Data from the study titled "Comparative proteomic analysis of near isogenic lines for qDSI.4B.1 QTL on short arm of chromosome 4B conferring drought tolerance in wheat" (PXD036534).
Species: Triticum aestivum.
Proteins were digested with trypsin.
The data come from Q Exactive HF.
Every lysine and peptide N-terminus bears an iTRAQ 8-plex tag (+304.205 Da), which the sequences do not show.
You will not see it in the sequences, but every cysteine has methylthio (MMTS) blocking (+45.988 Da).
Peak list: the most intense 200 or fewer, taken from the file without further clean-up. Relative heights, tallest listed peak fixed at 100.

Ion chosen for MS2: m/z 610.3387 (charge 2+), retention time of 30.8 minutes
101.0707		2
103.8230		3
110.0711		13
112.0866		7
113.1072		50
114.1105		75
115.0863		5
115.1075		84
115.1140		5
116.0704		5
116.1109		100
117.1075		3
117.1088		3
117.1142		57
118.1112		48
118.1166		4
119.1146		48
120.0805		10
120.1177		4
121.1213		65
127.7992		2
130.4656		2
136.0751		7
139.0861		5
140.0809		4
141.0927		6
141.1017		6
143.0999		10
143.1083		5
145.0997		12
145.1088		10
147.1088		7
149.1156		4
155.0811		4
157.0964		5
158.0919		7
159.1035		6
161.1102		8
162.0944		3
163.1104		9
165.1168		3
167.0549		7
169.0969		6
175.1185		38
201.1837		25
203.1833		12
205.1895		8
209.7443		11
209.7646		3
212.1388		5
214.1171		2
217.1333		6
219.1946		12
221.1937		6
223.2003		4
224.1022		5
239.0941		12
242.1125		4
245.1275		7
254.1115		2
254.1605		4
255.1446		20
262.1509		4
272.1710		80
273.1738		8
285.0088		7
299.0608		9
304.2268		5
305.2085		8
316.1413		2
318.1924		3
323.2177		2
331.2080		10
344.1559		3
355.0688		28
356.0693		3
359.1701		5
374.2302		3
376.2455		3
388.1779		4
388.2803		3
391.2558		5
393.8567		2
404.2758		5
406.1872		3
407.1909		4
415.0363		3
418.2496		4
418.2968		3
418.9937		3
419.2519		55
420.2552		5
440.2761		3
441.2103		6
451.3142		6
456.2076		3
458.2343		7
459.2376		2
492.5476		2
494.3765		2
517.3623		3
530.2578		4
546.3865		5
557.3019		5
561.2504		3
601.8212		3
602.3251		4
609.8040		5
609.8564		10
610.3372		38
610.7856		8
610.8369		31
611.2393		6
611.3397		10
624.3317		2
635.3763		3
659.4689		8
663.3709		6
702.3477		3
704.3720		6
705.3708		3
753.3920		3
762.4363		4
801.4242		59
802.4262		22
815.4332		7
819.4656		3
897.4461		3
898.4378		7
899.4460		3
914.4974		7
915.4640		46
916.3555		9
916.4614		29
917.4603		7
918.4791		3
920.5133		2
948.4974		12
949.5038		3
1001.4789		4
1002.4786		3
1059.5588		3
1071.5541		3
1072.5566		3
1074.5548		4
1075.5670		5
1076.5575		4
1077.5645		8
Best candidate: NPFVGEPR
Probability correct: 0.99
Also possible: -
Modified residues: only the fixed ones
Molecular formula: C48[13C]7H86N15[15N]O15
Calculated monoisotopic mass: 1218.6664 Da
Error: -2.9 ppm
Explained intensity: 61%
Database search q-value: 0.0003
Precursor neutral mass: 1218.663 Da
Peak identities: reporter 116.11, reporter 115.11, y2 272.17, reporter 114.11, reporter 121.12, y7 801.42, reporter 117.11, b1 419.25, reporter 113.11, reporter 118.11, reporter 119.11, p 2+ 610.34, y1 175.12, p 2+ 13C 610.84, y7 13C 802.43, y2-NH3 255.14, b6 948.50, p 2+ 13C2 611.34, y2 13C 273.17, y4 458.23, y1-NH3 158.09, immonium R-NH3 112.09, y4-NH3 441.21, b3 663.37, y6 704.37, a1 391.26, y5 557.30, reporter 115.11, b1 13C 420.26, internal PFVGE 530.26, p-NH3 2+ 13C 602.33, y2-H2O 254.16, b4 762.44, reporter 118.12, reporter 120.12, p-NH3 2+ 601.82, a3 635.38, reporter 117.11, b5 819.47, reporter 117.11, y6 13C 705.37, b6 13C 949.50, y4 13C 459.24, a6 920.51